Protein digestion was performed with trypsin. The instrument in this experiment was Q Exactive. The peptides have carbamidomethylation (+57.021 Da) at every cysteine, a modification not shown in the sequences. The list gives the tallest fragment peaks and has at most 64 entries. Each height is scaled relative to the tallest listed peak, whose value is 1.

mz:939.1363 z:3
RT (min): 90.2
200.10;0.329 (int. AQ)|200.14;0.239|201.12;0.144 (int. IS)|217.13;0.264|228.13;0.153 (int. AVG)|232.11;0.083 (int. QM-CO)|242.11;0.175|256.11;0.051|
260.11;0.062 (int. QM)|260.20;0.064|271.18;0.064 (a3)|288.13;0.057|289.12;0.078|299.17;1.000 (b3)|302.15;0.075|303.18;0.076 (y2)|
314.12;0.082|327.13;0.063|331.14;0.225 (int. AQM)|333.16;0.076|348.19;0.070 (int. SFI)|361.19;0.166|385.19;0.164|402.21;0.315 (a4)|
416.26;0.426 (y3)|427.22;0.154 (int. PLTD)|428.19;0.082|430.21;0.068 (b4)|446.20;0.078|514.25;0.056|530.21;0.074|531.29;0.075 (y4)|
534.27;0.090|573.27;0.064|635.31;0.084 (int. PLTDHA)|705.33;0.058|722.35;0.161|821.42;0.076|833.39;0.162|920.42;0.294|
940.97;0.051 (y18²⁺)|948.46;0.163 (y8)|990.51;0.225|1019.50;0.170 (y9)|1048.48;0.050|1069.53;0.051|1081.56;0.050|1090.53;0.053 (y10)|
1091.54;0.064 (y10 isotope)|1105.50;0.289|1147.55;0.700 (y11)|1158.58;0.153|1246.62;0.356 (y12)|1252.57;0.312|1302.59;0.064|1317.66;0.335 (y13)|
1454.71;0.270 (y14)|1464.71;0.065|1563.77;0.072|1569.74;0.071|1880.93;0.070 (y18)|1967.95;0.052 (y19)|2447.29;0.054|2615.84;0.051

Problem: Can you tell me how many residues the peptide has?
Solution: Number of residues: 27.

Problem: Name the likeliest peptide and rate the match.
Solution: VAQMASFISPLTDHAVGAASQMADIQR (almost certain, 99%)